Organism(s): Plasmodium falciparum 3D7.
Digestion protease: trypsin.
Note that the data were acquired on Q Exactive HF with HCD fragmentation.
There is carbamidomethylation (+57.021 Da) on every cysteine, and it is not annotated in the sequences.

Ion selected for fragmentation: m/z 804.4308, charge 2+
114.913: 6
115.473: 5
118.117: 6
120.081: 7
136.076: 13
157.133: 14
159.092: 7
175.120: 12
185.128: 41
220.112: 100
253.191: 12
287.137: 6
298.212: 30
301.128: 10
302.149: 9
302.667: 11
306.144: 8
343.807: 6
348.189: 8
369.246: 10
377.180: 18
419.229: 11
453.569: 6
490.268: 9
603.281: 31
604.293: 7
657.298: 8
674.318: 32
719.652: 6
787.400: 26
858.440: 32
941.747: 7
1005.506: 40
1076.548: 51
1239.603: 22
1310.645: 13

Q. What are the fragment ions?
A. 120.081 [Imm-F], 136.076 [Imm-Y], 157.133 [a2], 175.120 [y1], 185.128 [b2], 287.137 [y2-NH3], 298.212 [b3], 306.144 [internal AYA], 348.189 [internal LAY], 369.246 [b4], 419.229 [internal LAYA], 603.281 [y5], 657.298 [y6-NH3], 674.318 [y6], 787.400 [y7], 858.440 [y8], 1005.506 [y9], 1076.548 [y10], 1239.603 [y11], 1310.645 [y12]

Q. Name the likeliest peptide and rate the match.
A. ALLAYAFALAGNQER (prob. 0.99)

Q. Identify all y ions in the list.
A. y1, y5, y6, y7, y8, y9, y10, y11 and y12.

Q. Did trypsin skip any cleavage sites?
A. No site was missed.

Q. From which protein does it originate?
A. Alpha-2-macroglobulin (A2M, Q7SIH1, Bos taurus), residues 1185 to 1199.